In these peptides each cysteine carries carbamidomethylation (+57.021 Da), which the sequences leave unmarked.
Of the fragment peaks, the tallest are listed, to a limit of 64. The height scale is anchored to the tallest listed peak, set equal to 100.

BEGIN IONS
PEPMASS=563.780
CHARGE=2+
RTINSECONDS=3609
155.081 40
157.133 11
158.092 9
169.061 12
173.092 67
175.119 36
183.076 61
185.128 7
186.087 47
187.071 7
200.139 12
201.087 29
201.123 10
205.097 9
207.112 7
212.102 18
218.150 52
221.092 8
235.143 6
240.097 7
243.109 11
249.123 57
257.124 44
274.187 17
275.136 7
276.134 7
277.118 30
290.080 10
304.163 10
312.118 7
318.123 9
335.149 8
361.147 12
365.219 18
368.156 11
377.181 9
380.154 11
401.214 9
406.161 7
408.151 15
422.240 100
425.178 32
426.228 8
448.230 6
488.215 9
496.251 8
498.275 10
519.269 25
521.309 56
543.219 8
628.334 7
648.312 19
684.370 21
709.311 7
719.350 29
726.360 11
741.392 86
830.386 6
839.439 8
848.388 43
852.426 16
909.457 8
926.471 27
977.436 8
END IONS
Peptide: EAGQGYVGFAK (0.99)
Modified residues: none | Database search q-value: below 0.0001 | Protein match: Uroporphyrinogen decarboxylase (hemE, Q5LMB5) | Protein positions: 247-257 | Species: Ruegeria pomeroyi | Observed mass: 1125.545 Da | Residues the ladder does not order: E1-A2, G3-Q4, A10-K11
Peak labels:
- 158.09: internal GQ-CO
- 173.09: a2
- 183.08: b2-H2O
- 186.09: internal GQ
- 200.14: y2-H2O
- 201.09: b2
- 201.12: y2-NH3
- 205.10: internal GF
- 218.15: y2
- 221.09: internal GY
- 240.10: b3-H2O
- 243.11: internal GQG
- 257.12: internal AGQ
- 276.13: internal GFA
- 304.16: internal VGF
- 365.22: y3
- 368.16: b4-H2O
- 377.18: internal GYVG
- 422.24: y4
- 425.18: b5-H2O
- 521.31: y5
- 684.37: y6
- 741.39: y7
- 852.43: y8-NH3
- 926.47: y9

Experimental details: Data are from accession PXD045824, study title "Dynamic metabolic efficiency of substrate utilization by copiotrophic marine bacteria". The study covers Alteromonas macleodii and Ruegeria pomeroyi DSS-3. The digesting enzyme was trypsin. The mass spectrometer used for acquisition was Orbitrap Fusion.